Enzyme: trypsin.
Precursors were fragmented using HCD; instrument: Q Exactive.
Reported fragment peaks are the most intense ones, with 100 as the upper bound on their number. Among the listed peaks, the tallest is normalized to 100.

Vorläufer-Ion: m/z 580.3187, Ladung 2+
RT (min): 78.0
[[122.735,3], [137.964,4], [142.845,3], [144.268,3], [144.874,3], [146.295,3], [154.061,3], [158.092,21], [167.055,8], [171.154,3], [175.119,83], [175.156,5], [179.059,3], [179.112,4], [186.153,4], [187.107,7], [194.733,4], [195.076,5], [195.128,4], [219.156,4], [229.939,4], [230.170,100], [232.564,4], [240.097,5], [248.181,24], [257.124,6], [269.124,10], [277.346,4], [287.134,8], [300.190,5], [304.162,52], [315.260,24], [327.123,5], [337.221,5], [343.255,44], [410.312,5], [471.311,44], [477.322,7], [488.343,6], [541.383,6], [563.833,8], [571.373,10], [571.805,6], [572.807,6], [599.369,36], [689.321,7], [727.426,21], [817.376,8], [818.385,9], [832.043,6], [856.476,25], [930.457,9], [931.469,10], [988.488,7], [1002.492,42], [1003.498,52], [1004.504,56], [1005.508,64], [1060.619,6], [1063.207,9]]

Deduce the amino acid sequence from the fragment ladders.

Precursor record: m/z 580.3187 | charge 2+ | neutral mass 1158.623 Da.

y ladder (C-terminus first), start = water + proton (19.018):
y1 175.119: +156.101 = R
y2 304.162: +129.043 = E
y 689.321: +385.159 = a gap of unknown composition
y 817.376: +128.055 = Q
Subtracting the last y ion from MH+: 342.25 = L/I with the terminal +229.16

We read the b series from the N-terminus, starting from a proton (1.007):
b1 343.255: +342.248 = L/I with the terminal +229.16
b2 471.311: +128.056 = Q
b3 599.369: +128.058 = Q
b4 727.426: +128.057 = Q
b5 856.476: +129.050 = E
Delta mass, final b ion to full peptide (MH+ minus water): 285.14 = tentatively E + R, or V + W, order unknown

The peptide assignment is (+229.16)-LQQQEER, for which the calculated mass is 1158.620 Da. The steps do not tell L from I, so the letters chosen there are not shown by the ladders.

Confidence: 98%
Interpreted peaks:
230.170  intact tag
175.119  y1
304.162  y2
343.255  b1
471.311  b2
599.369  b3
856.476  b5
315.260  a1
158.092  y1-NH3
727.426  b4
571.373  a3
287.134  y2-NH3
817.376  y6
689.321  y5
571.805  p-NH3²⁺
257.124  internal QQ